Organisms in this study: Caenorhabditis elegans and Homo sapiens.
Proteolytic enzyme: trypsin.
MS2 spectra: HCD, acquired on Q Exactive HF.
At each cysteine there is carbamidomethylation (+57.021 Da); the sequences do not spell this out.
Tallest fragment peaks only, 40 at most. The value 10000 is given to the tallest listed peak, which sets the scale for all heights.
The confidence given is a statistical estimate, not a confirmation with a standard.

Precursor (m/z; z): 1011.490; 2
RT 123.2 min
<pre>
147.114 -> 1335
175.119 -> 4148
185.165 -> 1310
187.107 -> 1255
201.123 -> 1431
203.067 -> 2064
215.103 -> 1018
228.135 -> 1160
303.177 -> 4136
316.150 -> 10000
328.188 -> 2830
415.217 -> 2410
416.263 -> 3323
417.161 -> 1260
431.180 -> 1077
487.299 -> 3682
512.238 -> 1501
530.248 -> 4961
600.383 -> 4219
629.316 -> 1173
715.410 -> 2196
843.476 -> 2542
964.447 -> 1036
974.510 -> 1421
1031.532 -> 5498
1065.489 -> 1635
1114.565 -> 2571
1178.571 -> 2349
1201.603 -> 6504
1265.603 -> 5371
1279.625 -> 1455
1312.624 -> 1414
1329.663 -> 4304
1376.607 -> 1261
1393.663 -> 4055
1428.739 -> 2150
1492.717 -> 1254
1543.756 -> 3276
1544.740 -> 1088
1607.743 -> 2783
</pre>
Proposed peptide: SDLVDVQSM[Oxidation]GMQDLAIQR, probability 99%
PTMs: oxidation on M9
Chemical formula: C82H140N24O31S2
Calculated monoisotopic mass: 2020.9558 Da
Share of listed intensity explained: 85%
Protein match: Protein containing ALS2cr12 (ALS2CR12) signature (B0507.8, Q22882)
Position in protein: 198-215
Taxon: Caenorhabditis elegans
Observed mass: 2020.965 Da
Order taken from the database: S1-D2
Identified fragments:
| m/z | ion |
|---|---|
| 175.119 | y1+ |
| 187.107 | VD-CO internal |
| 203.067 | b2+ |
| 215.103 | VD internal |
| 228.135 | VQ internal |
| 303.177 | y2+ |
| 316.150 | b3+ |
| 328.188 | DLV internal |
| 415.217 | b4+ |
| 416.263 | y3+ |
| 487.299 | y4+ |
| 512.238 | b5-H2O+ |
| 530.248 | b5+ |
| 600.383 | y5+ |
| 629.316 | b6+ |
| 715.410 | y6+ |
| 843.476 | y7+ |
| 974.510 | y8+ |
| 1031.532 | y9+ |
| 1114.565 | y10-CH4SO+ |
| 1178.571 | y10+ |
| 1201.603 | y11-CH4SO+ |
| 1265.603 | y11+ |
| 1329.663 | y12-CH4SO+ |
| 1393.663 | y12+ |
| 1492.717 | y13+ |
| 1543.756 | y14-CH4SO+ |
| 1607.743 | y14+ |